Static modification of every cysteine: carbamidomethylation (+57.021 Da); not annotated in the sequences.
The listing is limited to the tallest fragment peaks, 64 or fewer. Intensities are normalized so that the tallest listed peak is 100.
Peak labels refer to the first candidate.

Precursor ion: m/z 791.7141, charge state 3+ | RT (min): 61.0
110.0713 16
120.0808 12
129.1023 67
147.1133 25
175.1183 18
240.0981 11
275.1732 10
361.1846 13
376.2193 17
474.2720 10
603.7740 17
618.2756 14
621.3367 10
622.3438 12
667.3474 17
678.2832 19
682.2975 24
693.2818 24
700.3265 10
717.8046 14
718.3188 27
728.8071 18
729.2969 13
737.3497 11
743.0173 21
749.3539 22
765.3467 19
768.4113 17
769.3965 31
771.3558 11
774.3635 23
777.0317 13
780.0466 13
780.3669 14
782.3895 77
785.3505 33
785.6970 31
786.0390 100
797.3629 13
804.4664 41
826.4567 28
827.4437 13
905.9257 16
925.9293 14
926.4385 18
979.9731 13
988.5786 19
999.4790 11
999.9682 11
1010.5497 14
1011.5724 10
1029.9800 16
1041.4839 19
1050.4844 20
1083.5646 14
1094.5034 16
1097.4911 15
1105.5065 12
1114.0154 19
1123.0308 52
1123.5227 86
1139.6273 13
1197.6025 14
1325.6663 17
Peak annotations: 147.1133 y1 +K; 275.1732 y2 +Q; 376.2193 y3 +T; 804.4664 y7; 988.5786 y9 +AL; 1139.6273 y10 +E(na); 667.3474 y12^2 +GH; 782.3895 y14^2 +MV; 905.9257 y16^2 +SC; 1029.9800 y18^2 +TF; 1094.5034 y19^2 +E; 1123.0308 y20^2 +G; 1097.4911 b10; 693.2818 b12^2 +HE(na); 728.8071 b13^2 +A; 785.3505 b14^2 +L; 925.9293 b17^2 +PLA; 999.4790 b18^2 +F; 1114.0154 b20^2 +TQ; 129.1023 y1-18; 1041.4839 b19-17^2; 1105.5065 b20-17^2; 786.0390 parent-17^3; 110.0713 Imm-H; 120.0808 Imm-F; 926.4385 b17^2 13C; 1123.5227 y20^2 13C
First choice: KGETFSCMVGHEALPLAFTQK, carrying a sodium ion in place of a proton (+21.982 Da) at an undetermined site - 90%
Neutral mass: 2372.120 Da

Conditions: The specimen is from Homo sapiens. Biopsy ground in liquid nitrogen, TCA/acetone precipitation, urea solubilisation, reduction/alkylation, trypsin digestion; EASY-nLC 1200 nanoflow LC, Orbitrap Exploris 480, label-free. The sample: material: colon biopsy tissue; clinical group: severe ulcerative colitis; treatment: none (no infliximab history). Digestion enzyme: trypsin. Data were collected with HCD fragmentation on Orbitrap Exploris 480.